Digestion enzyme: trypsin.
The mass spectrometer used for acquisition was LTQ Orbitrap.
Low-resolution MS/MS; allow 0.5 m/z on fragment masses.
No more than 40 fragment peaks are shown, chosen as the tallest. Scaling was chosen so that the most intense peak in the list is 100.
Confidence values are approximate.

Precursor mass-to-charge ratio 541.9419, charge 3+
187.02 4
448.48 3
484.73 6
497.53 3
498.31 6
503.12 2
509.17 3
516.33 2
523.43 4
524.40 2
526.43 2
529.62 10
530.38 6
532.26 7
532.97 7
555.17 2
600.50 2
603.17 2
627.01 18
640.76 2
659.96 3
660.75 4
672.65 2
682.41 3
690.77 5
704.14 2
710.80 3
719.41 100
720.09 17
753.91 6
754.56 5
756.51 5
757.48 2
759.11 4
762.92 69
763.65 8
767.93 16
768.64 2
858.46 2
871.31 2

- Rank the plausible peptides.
  VSGQWAHEEGSPIVK
Reliability: very high, 99%

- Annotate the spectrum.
  b2 187.02 | b8++ 448.48 | y9++ 498.31 | y6 600.50 | y11++ 627.01 | y12++ 690.77 | y13++ 719.41 | y14++ 762.92 | y8 858.46

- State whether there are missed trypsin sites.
  Zero missed sites.

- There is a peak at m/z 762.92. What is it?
  Peak m/z 762.92 -> y14++: the last 14 residues (SGQWAHEEGSPIVK), charge 2+.

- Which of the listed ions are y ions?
  y6, y8, y9, y11, y12, y13 and y14.